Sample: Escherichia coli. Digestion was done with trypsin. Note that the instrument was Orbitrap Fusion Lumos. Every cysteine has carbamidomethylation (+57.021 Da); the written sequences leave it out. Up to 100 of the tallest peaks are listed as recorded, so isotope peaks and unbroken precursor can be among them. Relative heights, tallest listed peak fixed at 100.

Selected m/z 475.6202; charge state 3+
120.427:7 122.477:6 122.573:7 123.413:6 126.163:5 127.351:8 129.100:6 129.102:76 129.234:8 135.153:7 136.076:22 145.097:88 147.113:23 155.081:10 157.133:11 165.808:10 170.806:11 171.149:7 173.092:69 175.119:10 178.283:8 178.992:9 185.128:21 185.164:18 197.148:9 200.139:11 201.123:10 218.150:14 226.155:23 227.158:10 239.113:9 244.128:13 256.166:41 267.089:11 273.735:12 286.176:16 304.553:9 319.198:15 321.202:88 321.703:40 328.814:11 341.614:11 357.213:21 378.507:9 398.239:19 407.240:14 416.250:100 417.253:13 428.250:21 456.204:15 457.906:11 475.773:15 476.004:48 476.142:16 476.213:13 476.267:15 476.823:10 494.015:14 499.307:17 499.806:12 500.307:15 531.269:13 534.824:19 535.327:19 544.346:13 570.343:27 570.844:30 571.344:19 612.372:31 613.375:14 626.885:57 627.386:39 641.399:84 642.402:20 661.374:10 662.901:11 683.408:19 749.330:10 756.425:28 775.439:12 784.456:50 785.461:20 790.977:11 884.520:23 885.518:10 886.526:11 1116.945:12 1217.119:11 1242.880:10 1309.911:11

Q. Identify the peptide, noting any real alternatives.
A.
1) TALAALKDPKPTAK 0.99

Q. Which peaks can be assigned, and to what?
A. y4 416.25, y6++ 321.20, a2 145.10, y6 641.40, y1-H2O 129.10, b2 173.09, y12++ 626.89, b8 784.46, internal ALA 256.17, y6++ iso1 321.70, y12++ iso1 627.39, y11++ iso1 570.84, y7 756.43, y11++ 570.34, y1 147.11, internal PK 226.16, y8 884.52, b5 428.25, internal AL 185.13, b4 357.21, b8 iso1 785.46, y6 iso1 642.40, y10++ 534.82, y4-H2O 398.24, y11++ iso2 571.34, y10++ iso1 535.33, y9++ 499.31, b3 286.18, y3 319.20, y9++ iso2 500.31, y2 218.15, internal KD 244.13, y4 iso1 417.25, y5 544.35, y9++ iso1 499.81, y8 iso2 886.53, internal AL-CO 157.13, y2-H2O 200.14, y8 iso1 885.52, b2-H2O 155.08, y2-NH3 201.12

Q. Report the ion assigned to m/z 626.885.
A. The identity of the m/z 626.885 peak is y12++: the last 12 residues (LAALKDPKPTAK), charge 2+.